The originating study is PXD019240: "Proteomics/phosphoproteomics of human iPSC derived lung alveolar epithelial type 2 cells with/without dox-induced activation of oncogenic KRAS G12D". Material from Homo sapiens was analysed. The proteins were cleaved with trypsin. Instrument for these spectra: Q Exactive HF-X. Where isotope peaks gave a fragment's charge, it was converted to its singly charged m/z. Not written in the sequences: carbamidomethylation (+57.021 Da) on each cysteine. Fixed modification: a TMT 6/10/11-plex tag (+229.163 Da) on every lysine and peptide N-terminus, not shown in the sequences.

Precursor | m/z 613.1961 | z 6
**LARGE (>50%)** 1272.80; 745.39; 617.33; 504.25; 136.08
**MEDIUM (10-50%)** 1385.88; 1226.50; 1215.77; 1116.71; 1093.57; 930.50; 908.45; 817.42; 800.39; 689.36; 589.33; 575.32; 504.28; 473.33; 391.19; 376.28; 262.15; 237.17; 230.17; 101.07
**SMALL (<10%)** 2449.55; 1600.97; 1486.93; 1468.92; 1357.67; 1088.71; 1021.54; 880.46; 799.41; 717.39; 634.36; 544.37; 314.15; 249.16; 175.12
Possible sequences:
  VKISTEVGITNVDLSTVDKDQSIAPK: fairly high
Monoisotopic mass: 3673.1325 Da | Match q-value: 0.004 | Measured neutral mass: 3673.133 Da
Interpreted peaks: 376.28 is y1; 473.33 is y2; 237.17 is y2 2+; 544.37 is y3; 1116.71 is b6; 1215.77 is b7; 1272.80 is b8; 1385.88 is b9; 1486.93 is b10; 1600.97 is b11; 1468.92 is b10-H2O; 1088.71 is a6; 101.07 is Imm-Q; 230.17 is cleaved tag